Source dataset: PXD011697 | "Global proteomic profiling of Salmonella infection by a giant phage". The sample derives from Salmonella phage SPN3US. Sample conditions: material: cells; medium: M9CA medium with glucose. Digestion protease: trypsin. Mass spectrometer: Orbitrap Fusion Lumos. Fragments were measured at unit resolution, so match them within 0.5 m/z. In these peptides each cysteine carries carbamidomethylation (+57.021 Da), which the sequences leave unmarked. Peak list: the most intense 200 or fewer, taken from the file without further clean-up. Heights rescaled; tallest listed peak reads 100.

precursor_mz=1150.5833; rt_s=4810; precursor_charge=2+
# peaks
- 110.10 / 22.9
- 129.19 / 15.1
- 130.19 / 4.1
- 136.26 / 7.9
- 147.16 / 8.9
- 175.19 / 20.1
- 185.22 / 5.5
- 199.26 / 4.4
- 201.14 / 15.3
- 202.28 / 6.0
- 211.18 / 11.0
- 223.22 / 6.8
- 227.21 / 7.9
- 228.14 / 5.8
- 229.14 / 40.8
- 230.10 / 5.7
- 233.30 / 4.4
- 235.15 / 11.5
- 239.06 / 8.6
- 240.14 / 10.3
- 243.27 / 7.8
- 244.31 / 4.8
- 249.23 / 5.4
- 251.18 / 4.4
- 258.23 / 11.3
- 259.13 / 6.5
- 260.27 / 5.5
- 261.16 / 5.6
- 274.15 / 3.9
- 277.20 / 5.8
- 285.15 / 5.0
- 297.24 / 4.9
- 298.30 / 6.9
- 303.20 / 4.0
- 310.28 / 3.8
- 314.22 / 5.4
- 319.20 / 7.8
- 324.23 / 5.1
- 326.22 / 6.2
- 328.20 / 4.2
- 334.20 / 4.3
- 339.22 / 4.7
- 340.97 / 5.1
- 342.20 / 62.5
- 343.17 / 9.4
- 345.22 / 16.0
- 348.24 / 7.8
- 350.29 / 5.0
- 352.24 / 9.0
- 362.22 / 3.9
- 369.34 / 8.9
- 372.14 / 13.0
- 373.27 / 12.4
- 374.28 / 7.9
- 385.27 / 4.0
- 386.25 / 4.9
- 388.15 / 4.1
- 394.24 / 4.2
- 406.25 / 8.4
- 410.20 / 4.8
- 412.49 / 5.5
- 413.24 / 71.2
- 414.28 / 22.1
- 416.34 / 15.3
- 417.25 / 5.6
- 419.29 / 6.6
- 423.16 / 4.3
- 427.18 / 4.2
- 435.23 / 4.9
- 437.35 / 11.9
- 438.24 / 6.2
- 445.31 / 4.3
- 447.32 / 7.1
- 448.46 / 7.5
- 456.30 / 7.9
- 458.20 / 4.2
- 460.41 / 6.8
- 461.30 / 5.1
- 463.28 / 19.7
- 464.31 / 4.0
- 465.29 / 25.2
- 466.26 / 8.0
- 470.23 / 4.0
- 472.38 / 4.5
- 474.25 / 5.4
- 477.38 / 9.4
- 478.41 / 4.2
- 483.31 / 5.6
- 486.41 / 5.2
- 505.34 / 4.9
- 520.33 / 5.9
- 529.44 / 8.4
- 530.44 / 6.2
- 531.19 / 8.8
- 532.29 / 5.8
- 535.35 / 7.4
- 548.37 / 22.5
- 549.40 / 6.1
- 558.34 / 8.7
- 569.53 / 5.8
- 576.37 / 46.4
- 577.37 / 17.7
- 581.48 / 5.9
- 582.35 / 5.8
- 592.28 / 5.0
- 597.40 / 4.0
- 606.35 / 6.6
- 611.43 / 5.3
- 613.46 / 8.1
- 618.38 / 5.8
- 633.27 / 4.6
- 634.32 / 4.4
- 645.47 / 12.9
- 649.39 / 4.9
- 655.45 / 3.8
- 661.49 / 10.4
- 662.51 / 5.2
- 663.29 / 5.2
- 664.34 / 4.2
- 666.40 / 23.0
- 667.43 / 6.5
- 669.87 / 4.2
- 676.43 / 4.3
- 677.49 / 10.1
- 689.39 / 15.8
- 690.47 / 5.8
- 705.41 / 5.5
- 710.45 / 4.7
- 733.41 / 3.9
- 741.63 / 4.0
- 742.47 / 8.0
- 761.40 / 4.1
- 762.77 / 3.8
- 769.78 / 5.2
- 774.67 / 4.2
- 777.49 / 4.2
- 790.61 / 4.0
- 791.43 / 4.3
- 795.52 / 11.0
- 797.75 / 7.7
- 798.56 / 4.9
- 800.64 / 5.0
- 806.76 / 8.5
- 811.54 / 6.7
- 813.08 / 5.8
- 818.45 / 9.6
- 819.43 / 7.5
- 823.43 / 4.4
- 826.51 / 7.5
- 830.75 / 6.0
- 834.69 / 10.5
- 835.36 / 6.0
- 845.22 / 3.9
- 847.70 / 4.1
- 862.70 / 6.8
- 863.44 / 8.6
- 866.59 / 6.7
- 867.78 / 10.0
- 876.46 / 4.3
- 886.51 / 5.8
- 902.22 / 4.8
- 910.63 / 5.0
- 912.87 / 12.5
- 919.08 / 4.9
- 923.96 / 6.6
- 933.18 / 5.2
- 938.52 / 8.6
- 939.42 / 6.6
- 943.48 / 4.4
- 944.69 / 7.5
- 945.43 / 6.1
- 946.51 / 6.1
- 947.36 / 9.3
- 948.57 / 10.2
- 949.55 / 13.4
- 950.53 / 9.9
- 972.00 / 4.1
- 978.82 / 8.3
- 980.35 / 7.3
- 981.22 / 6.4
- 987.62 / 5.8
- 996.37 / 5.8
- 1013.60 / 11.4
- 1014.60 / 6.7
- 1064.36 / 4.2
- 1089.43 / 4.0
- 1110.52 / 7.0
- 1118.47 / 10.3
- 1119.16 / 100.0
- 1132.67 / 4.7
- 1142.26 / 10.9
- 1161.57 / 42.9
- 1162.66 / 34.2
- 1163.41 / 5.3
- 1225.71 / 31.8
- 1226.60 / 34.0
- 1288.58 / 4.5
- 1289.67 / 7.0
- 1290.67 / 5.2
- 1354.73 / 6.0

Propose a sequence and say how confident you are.
DLIAYLEEKPDM(+15.99)AEHLAAVR (prob. 0.99)

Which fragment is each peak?
175.19 y1
274.15 y2
345.22 y3
416.34 y4
529.44 y5
666.40 y6
795.52 y7
866.59 y8
1013.60 y9
1225.71 y11
613.46 y11²⁺
677.49 y12²⁺
229.14 b2
342.20 b3
413.24 b4
576.37 b5
689.39 b6
818.45 b7
947.36 b8
328.20 y3-NH3
649.39 y6-NH3
777.49 y7-H2O
1110.52 y10-H2O
211.18 b2-H2O
324.23 b3-H2O
558.34 b5-H2O
201.14 a2
314.22 a3
385.27 a4
548.37 a5
661.49 a6
110.10 immonium H
414.28 b4 13C
417.25 y4 13C
577.37 b5 13C
667.43 y6 13C
690.47 b6 13C
1014.60 y9 13C

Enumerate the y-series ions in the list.
y1, y2, y3, y4, y5, y6, y7, y8, y9, y11 and y12.

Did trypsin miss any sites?
None were missed.

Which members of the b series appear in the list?
b2, b3, b4, b5, b6, b7 and b8.

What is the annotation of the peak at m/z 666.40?
The identity of the m/z 666.40 peak is y6: the last 6 residues (HLAAVR), charge 1+.